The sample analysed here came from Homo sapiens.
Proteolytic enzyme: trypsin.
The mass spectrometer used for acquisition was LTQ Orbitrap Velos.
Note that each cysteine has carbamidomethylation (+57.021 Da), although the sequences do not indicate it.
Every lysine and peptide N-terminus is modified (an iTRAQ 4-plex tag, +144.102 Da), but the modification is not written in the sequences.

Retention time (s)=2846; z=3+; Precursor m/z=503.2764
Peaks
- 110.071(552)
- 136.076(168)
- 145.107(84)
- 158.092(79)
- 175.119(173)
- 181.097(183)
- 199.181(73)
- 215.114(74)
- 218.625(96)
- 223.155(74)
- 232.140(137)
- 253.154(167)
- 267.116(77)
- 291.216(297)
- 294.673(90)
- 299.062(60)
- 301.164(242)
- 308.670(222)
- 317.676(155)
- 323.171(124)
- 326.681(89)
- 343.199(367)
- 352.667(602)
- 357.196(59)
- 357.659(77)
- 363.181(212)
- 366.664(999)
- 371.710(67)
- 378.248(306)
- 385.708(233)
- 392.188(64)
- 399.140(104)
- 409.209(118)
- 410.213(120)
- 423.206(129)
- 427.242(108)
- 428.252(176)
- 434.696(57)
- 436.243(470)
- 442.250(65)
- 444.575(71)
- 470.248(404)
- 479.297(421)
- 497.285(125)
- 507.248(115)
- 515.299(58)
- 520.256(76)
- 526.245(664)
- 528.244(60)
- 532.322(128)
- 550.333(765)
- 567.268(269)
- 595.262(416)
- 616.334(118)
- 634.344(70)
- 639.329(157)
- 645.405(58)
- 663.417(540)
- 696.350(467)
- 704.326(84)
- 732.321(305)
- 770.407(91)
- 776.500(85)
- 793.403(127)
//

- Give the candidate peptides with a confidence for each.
  SS(+79.97)PVHIIATSK
Assignment confidence: 0.98

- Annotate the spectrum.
  110.071,immonium H
145.107,whole tag
232.140,b1+
291.216,y1+
301.164,b2-H3PO4+
317.676,b5-H3PO4++
357.659,b5-H2O++
366.664,b5++
378.248,y2+
399.140,b2+
423.206,b6++
479.297,y3+
532.322,y4-H2O+
550.333,y4+
567.268,a4+
595.262,b4+
634.344,b5-H3PO4+
645.405,y5-H2O+
663.417,y5+
704.326,a5+
732.321,b5+
776.500,y6+

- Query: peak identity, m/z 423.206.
  The signal at m/z 423.206 corresponds to b6++, namely the first 6 residues (SSPVHI), charge 2+.

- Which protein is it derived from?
  HMG box-containing protein 1 (HBP1, O60381), residues 134 to 144.

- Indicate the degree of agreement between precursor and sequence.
  Theory gives m/z 503.2756; the error is then +1.5 ppm.

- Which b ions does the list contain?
  b1, b2, b4, b5 and b6.